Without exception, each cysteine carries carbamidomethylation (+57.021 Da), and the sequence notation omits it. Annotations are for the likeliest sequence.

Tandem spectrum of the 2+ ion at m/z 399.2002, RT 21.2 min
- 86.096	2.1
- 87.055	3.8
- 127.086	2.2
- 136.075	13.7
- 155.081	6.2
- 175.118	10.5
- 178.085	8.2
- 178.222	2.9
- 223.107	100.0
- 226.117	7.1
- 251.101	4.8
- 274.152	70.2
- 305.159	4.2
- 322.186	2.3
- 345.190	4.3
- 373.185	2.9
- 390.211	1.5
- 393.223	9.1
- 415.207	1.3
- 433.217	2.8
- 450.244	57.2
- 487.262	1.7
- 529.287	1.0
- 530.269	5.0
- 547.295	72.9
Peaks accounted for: y1 +R (175.118); y2 +F (322.186); y3 +A (393.223); y4 +G (450.244); y5 +P (547.295); y5++ (274.152); b2 +SY (251.101); y2-NH3 (305.159); y4-NH3 (433.217); y5-NH3 (530.269); a2 (223.107); int(PG-CO) (127.086); int(PG) (155.081); int(PGA) (226.117); int(PGAF) (373.185); imm. Y (136.075)
Sequences that fit:
#1 SYPGAFR (confidence 99%)
Modified residues: none | Monoisotopic mass: 796.3868 Da | Precursor mass error: -1.2 ppm | Intensity explained: 93% | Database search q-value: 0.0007 | Precursor neutral mass: 796.386 Da | Residues the ladder does not order: S1-Y2

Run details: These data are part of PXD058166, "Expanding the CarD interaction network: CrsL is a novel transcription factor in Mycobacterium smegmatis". Biological source: Mycolicibacterium smegmatis. Sample details: material: cells; genotype: ApeB-FLAG; treatment: anhydrotetracycline induction; dose: 10 ng/mL anhydrotetracycline; time: stationary phase (24 h); medium: Middlebrook 7H9 with 0.2% glycerol and 0.05% Tween 80; extract: anti-FLAG immunoprecipitation eluate. Protein digestion was performed with trypsin. These are HCD spectra acquired on Orbitrap Fusion Lumos.